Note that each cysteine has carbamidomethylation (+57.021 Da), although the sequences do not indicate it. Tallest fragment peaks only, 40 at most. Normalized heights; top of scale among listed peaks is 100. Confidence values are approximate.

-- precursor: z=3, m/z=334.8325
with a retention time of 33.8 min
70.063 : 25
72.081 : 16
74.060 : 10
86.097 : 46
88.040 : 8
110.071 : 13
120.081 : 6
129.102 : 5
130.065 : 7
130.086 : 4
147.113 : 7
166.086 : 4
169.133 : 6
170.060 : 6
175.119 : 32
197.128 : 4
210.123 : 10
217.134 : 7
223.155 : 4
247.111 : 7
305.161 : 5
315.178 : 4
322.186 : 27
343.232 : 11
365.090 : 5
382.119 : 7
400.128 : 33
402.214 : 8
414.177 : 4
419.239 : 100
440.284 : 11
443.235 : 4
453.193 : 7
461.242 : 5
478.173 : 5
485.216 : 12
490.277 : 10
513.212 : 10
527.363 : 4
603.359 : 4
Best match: DM(ox)HIAPFR
Confidence: 95%
Could also be: DMH(ox)IAPFR, probability 5%
Modifications: oxidation on M2 | Precursor mass error: +0.4 ppm | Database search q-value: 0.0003 | Protein: Multicopper oxidase (SMACR_03042, A0A8S8ZTW7) | Position in protein: 534-541 | Protein's organism: Sordaria macrospora | Precursor neutral mass: 1001.476 Da | Termini: one end was not made by the enzyme | Order taken from the database: D1-H3
Peak annotations, assuming the first:
175.119  y1+
322.186  y2+
419.239  y3+
210.123  y3++
490.277  y4+
603.359  y5+
400.128  b3+
513.212  b4+
305.161  y2-NH3+
402.214  y3-NH3+
382.119  b3-H2O+
88.040  a1+
485.216  a4+
70.063  imm(P)
86.097  imm(L/I)
110.071  imm(H)
120.081  imm(F)

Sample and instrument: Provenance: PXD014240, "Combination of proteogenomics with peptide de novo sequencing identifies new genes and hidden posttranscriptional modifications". organism=Sordaria macrospora. Sample details: strain: R19027 (wild type); genotype: wild type; genome: PRJNA391581; material: mycelium; time: 7 days; medium: BMM liquid medium; method: trypsin digestion, pH 8. Cleaved with trypsin.